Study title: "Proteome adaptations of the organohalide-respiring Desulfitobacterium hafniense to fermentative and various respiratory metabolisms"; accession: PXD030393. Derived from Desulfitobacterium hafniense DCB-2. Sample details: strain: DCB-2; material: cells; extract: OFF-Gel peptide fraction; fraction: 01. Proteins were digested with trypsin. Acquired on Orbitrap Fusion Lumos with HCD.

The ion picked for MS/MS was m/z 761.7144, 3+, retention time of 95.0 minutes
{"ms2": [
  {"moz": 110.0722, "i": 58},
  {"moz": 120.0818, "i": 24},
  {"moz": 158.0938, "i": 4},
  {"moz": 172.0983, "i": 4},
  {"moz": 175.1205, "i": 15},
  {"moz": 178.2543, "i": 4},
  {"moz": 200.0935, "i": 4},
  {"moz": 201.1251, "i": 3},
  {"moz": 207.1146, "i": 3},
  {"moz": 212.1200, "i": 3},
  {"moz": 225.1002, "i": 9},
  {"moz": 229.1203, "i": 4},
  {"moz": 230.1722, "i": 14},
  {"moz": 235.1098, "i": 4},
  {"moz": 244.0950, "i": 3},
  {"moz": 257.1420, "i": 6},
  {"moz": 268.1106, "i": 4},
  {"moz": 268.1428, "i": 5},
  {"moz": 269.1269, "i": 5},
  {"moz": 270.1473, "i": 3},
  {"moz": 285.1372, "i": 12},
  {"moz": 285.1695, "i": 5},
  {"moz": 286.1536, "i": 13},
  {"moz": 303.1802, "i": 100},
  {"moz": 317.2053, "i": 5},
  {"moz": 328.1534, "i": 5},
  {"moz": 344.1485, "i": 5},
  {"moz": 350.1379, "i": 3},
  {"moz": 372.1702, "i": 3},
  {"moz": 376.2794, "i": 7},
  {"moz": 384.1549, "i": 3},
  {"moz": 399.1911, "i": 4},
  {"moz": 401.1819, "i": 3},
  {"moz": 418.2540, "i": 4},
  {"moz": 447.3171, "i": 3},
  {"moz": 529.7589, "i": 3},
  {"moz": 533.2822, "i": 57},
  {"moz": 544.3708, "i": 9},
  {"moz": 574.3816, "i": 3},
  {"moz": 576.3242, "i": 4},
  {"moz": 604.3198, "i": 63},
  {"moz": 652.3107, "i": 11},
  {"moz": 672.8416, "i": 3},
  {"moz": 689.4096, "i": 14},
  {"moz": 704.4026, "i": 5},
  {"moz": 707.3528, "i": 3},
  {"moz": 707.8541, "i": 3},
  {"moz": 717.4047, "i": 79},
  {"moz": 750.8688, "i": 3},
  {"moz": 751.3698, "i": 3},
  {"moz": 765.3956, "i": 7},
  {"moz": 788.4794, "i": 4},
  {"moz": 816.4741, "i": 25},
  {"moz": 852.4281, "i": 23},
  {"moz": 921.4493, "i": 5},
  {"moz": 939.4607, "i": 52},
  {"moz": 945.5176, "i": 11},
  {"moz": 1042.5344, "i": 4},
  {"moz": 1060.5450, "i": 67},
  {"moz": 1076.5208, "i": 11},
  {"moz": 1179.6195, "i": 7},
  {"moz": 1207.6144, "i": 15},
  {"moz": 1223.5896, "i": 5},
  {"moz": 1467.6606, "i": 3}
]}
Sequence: [TMT6plex]-STDALVEDFHSSISFDQR
Certainty: very high, 99%
Other possibilities: nothing close
PTMs: a TMT 6/10/11-plex tag on the N-terminus
Calculated mass: 2282.1018 Da
Precursor mass error: +8.6 ppm
Share of listed intensity explained: 92%
Cleavages seen: 15 of 17
Source protein: Argininosuccinate lyase (argH, B8FWX3)
Position in protein: 11-28
Observed mass: 2282.121 Da
Annotated peaks: 303.1802 y2; 717.4047 b5; 1060.5450 b8; 604.3198 b4; 110.0722 imm H; 533.2822 b3; 939.4607 y8; 816.4741 b6; 120.0818 imm F; 852.4281 y7; 175.1205 y1; 1207.6144 b9; 689.4096 a5; 230.1722 tag ion; 286.1536 y2-NH3; 285.1372 FH internal; 1076.5208 y9; 652.3107 y5; 945.5176 b7; 225.1002 HS internal; 765.3956 y6; 1179.6195 a9; 257.1420 FH-CO internal; 921.4493 y8-H2O; 285.1695 y2-H2O; 1223.5896 y10; 317.2053 b1; 344.1485 VED internal; 418.2540 b2; 788.4794 a6; 158.0938 y1-NH3; 1042.5344 b8-H2O; 235.1098 SF internal; 229.1203 VE internal; 576.3242 a4; 401.1819 y3-NH3; 244.0950 DQ internal; 201.1251 SI internal; 707.8541 b11-H2O^2+ iso1; 529.7589 y9-H2O^2+; 207.1146 SF-CO internal; 350.1379 SFD internal; 672.8416 b10^2+; 1467.6606 y12; 372.1702 FHS internal; 751.3698 b12-H2O^2+ iso1; 750.8688 b12-H2O^2+; 707.3528 b11-H2O^2+